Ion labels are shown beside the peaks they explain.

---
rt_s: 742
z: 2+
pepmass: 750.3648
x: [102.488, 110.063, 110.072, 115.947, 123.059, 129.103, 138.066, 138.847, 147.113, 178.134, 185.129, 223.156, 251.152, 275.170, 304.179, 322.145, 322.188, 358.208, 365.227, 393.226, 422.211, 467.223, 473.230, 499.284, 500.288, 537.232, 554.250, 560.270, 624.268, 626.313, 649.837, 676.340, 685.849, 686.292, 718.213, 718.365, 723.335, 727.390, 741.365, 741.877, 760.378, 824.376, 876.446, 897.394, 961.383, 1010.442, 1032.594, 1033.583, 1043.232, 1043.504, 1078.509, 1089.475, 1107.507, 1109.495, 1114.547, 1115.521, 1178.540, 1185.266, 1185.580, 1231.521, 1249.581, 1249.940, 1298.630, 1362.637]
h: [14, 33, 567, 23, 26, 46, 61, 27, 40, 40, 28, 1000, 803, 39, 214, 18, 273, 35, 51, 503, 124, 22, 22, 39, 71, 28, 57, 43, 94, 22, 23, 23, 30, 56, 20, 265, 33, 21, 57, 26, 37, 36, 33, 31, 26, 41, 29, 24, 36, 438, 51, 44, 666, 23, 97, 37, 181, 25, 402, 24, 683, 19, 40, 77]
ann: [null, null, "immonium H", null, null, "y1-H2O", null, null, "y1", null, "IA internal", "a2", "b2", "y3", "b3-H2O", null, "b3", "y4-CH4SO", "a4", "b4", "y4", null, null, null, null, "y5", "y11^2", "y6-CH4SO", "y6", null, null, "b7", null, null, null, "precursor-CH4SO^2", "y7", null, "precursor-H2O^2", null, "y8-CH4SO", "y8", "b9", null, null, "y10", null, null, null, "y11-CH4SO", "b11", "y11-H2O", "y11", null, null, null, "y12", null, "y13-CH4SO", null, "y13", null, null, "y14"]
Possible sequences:
- HIAAPGETVSDM(+15.99)GAK [near certain, 99%]
PTMs: oxidation on M12
Molecular formula: C62H102N18O23S
Calculated monoisotopic mass: 1498.7086 Da
Precursor error: +4.3 ppm
Explained intensity: 87%
Backbone bonds with an ion: 12 of 14
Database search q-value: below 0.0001
Protein match: Beta-ketoacyl-[acyl-carrier-protein] synthase III (fabH, A0A4P6HM95)

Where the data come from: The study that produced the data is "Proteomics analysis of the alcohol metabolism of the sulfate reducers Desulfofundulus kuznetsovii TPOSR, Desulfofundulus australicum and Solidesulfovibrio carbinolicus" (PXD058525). Recorded for this sample: material: cells; genotype: wild type; treatment: electron donor: methanol; dose: 20 mM; medium: sulfate basal medium with cobalt and vitamin B12; time: mid-exponential phase. For digestion, trypsin was used. For these measurements the instrument was Orbitrap Exploris 480 and fragmentation was done by HCD.